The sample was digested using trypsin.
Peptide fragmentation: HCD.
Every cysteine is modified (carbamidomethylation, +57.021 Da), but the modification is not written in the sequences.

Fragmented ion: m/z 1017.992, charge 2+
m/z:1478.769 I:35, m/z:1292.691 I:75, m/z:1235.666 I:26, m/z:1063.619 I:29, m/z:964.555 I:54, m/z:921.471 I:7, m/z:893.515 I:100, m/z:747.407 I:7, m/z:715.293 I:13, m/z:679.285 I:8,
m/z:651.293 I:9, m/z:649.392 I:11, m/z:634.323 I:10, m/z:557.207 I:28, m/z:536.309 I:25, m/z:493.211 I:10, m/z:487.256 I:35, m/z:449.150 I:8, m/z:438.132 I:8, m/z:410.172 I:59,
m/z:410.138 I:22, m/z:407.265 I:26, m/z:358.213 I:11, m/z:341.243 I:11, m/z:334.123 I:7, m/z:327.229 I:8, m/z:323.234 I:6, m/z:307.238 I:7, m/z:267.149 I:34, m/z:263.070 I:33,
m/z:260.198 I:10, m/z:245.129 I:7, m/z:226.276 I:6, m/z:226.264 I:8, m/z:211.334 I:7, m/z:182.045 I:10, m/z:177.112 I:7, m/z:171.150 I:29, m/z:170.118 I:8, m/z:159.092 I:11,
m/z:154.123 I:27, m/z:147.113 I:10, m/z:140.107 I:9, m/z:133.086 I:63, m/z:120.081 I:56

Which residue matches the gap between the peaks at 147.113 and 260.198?
Measured gap 113.085 versus residue mass 113.084: a match to leucine or isoleucine (L/I).

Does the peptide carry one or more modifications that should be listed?
Yes. Modification(s): oxidation on M4.

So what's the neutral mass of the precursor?
That works out to 2033.969 Da: (m/z − 1.00728) × 2.

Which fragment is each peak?
147.113 (y1 +K); 260.198 (y2 +L); 407.265 (y3 +F); 536.309 (y4 +E); 649.392 (y5 +I); 893.515 (y7 +PF); 964.555 (y8 +A); 1063.619 (y9 +V); 1235.666 (y11 +GD); 1292.691 (y12 +G); 1478.769 (y13 +W); 410.172 (b3 +FFD); 557.207 (b4 +M[+15.9949]); 493.211 (b4-CH4SO); 679.285 (b5-CH4SO); 267.149 (a2); 245.129 (int(PF)); 263.070 (int(DM[+15.9949])); 334.123 (int(M[+15.9949]W)); 358.213 (int(PFI)); 410.138 (int(FDM[+15.9949])); 449.150 (int(DM[+15.9949]W)); 487.256 (int(PFIE)); 634.323 (int(PFIEF)); 747.407 (int(PFIEFL)); 120.081 (Imm-F); 159.092 (Imm-W)

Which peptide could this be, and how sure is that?
FFDM[+15.9949]WGGDVAPFIEFLK
ID confidence: probable, 90%